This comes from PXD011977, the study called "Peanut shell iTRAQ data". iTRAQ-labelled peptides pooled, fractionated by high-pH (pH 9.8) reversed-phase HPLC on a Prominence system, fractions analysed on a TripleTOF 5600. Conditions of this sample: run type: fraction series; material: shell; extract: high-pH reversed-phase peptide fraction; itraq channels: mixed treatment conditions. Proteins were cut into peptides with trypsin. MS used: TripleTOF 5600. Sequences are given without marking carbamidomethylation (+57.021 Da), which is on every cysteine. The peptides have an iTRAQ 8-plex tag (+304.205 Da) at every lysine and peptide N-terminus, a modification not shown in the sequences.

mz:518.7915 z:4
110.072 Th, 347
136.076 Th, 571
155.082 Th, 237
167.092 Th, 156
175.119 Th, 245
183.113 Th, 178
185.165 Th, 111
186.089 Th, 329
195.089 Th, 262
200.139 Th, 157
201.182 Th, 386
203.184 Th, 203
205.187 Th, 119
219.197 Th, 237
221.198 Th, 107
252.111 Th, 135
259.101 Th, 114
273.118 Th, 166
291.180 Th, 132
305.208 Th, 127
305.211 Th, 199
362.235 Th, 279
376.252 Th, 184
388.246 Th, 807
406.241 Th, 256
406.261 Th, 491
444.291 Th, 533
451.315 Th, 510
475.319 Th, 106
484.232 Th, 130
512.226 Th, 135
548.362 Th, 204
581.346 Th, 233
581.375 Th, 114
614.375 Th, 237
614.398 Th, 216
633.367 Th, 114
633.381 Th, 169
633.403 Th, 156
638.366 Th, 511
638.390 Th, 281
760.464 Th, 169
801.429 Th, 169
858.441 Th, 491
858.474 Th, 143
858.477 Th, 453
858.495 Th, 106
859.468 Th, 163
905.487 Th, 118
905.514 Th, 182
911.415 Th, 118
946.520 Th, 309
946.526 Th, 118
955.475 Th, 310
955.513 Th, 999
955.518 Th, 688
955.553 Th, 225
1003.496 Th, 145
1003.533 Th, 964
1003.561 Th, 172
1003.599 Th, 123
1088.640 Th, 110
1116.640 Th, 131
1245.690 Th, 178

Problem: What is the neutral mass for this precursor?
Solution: 2071.137 Da, where the mass equals 4 times (m/z − 1.00728).

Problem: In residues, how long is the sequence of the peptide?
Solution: The peptide is 17 residues long.

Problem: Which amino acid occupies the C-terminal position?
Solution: That is arginine (R).

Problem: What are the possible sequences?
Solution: TLNSGQVIPGYGHGVLR
Match confidence: firm
Not ruled out: n/a

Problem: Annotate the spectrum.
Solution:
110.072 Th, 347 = imm(H)
136.076 Th, 571 = imm(Y)
155.082 Th, 237 = unknown
167.092 Th, 156 = unknown
175.119 Th, 245 = y1
183.113 Th, 178 = unknown
185.165 Th, 111 = unknown
186.089 Th, 329 = unknown
195.089 Th, 262 = unknown
200.139 Th, 157 = unknown
201.182 Th, 386 = unknown
203.184 Th, 203 = unknown
205.187 Th, 119 = unknown
219.197 Th, 237 = unknown
221.198 Th, 107 = unknown
252.111 Th, 135 = GHG internal
259.101 Th, 114 = NSG internal
273.118 Th, 166 = SGQ internal
291.180 Th, 132 = y5++
305.208 Th, 127 = unknown
305.211 Th, 199 = cleaved tag
362.235 Th, 279 = unknown
376.252 Th, 184 = unknown
388.246 Th, 807 = unknown
406.241 Th, 256 = unknown
406.261 Th, 491 = b1
444.291 Th, 533 = y4
451.315 Th, 510 = unknown
475.319 Th, 106 = unknown
484.232 Th, 130 = unknown
512.226 Th, 135 = PGYGH internal
548.362 Th, 204 = unknown
581.346 Th, 233 = y5
581.375 Th, 114 = unknown
614.375 Th, 237 = unknown
614.398 Th, 216 = unknown
633.367 Th, 114 = unknown
633.381 Th, 169 = b3
633.403 Th, 156 = unknown
638.366 Th, 511 = y6
638.390 Th, 281 = unknown
760.464 Th, 169 = unknown
801.429 Th, 169 = y7
858.441 Th, 491 = unknown
858.474 Th, 143 = y8
858.477 Th, 453 = unknown
858.495 Th, 106 = unknown
859.468 Th, 163 = unknown
905.487 Th, 118 = b6
905.514 Th, 182 = unknown
911.415 Th, 118 = unknown
946.520 Th, 309 = unknown
946.526 Th, 118 = unknown
955.475 Th, 310 = unknown
955.513 Th, 999 = y9
955.518 Th, 688 = unknown
955.553 Th, 225 = unknown
1003.496 Th, 145 = unknown
1003.533 Th, 964 = unknown
1003.561 Th, 172 = unknown
1003.599 Th, 123 = unknown
1088.640 Th, 110 = unknown
1116.640 Th, 131 = unknown
1245.690 Th, 178 = unknown

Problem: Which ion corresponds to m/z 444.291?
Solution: At m/z 444.291: y4, corresponding to the last 4 residues (GVLR), charge 1+.